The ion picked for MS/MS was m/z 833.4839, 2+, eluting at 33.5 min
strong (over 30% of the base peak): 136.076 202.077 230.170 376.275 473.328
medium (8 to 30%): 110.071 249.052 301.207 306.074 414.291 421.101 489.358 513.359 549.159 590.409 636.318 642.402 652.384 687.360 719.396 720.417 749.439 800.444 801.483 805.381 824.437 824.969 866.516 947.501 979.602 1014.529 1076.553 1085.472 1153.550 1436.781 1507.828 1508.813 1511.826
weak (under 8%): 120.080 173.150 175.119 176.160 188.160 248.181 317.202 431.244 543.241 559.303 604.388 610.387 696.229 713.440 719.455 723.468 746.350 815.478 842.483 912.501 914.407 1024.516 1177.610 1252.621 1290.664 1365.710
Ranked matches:
* (tmt)-SNQQIFETLK(tmt) - confident
Mods: a TMT 6/10/11-plex tag on the N-terminus and a TMT 6/10/11-plex tag on K10 | Monoisotopic mass: 1664.9503 Da | Share of listed intensity explained: 35% | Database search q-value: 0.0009 | Precursor neutral mass: 1664.953 Da | Peptide ends: one end was not made by the enzyme | Order not shown by the fragments: none
What each peak is: 120.080: imm(F) | 230.170: intact tag | 317.202: b1 | 376.275: y1 | 431.244: b2 | 489.358: y2 | 559.303: b3 | 590.409: y3 | 687.360: b4 | 719.455: y4 | 800.444: b5 | 824.969: prec-NH3^2+ | 866.516: y5 | 979.602: y6 | 1076.553: b7 | 1177.610: b8

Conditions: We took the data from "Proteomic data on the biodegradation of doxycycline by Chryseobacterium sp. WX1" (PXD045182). Organism(s): Chryseobacterium sp. P567. The proteins had been digested by trypsin. Which instrument and fragmentation? Orbitrap Exploris 480 and HCD.